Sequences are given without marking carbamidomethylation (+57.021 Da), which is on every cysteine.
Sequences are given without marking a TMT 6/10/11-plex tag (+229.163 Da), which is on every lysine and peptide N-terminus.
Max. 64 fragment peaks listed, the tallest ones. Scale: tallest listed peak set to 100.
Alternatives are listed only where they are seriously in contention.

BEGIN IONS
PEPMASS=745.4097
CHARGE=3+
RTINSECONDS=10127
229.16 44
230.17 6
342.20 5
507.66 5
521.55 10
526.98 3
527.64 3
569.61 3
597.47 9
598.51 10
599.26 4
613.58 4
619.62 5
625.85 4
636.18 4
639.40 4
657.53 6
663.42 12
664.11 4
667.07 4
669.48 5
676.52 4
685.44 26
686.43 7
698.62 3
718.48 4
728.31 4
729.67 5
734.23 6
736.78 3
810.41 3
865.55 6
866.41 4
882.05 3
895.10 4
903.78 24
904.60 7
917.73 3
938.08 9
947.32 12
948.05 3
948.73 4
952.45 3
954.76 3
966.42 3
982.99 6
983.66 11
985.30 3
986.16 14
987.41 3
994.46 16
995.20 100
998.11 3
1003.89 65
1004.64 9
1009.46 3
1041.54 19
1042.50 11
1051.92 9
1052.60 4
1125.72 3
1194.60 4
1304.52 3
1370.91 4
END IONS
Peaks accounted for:
| m/z | ion |
|---|---|
| 229.16 | y2 |
| 342.20 | y3 |
| 639.40 | y6 |
| 865.55 | y8 |
| 952.45 | y9 |
| 1009.46 | y10 |
| 598.51 | b4 |
| 685.44 | b5 |
| 1041.54 | b9 |
| 521.55 | b9 2+ |
| 903.78 | b17 2+ |
| 947.32 | b18 2+ |
| 1003.89 | b19 2+ |
| 1051.92 | b20 2+ |
| 938.08 | b18-H2O 2+ |
| 994.46 | b19-H2O 2+ |
| 686.43 | b5 13C |
| 866.41 | y8 13C |
| 1042.50 | b9 13C |
Possible peptides:
1. ALLASPDGSPSGSPEPLSLPL (confident)
Formula: C97[13C]4H165N22[15N]O33
Monoisotopic mass: 2233.2045 Da
Bonds covered: 11 of 20
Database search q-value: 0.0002
Protein: Serine/threonine-protein phosphatase (PAPYR_6423, A0ABQ8UJM1)
Protein positions: 1901-1921
Taxon: Paratrimastix pyriformis
Neutral mass: 2233.207 Da

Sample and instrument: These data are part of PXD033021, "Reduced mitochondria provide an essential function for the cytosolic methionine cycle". The sample derives from Paratrimastix pyriformis. Sample details: material: cells; tmt channels: differential centrifugation subcellular fractions (LOPIT). Proteolysis: trypsin. Fragmentation was carried out by CID, with Orbitrap Fusion as the instrument. Fragments were measured at unit resolution, so match them within 0.5 m/z.